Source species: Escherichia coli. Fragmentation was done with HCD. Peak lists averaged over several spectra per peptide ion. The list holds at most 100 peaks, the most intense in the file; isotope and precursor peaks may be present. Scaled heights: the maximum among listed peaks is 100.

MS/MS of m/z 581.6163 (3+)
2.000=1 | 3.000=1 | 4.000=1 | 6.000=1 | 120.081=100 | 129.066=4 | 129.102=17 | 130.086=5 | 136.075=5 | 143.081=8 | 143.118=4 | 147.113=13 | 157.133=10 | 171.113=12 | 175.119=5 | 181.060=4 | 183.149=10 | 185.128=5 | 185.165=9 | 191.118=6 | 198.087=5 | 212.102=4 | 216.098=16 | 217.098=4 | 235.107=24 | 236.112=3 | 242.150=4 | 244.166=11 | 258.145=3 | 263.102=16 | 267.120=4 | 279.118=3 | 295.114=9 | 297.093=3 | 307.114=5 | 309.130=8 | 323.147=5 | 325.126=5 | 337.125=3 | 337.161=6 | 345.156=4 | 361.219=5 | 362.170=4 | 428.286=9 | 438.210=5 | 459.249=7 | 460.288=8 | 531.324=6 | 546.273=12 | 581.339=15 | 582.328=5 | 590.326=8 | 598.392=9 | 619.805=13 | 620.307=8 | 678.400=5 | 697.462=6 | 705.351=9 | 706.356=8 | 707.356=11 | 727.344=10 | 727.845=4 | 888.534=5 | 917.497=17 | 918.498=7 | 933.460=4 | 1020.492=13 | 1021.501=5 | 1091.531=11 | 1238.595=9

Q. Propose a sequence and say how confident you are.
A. AAFSQFASDLDDATRK (99%)

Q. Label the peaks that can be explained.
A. 147.113 [y1]; 590.326 [y5]; 705.351 [y6]; 933.460 [y8]; 1020.492 [y9]; 1091.531 [y10]; 546.273 [y10++]; 1238.595 [y11]; 619.805 [y11++]; 727.344 [y13++]; 143.081 [b2]; 129.102 [y1-H2O]; 130.086 [y1-NH3]; 120.081 [Imm-F]; 620.307 [y11++ isotope]; 706.356 [y6 isotope]; 727.845 [y13++ isotope]; 1021.501 [y9 isotope]

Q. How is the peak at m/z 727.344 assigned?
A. m/z 727.344 is assigned as y13++, that is, the last 13 residues (SQFASDLDDATRK), charge 2+.

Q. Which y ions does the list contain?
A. y1, y5, y6, y8, y9, y10, y11 and y13.

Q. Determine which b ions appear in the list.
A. b2.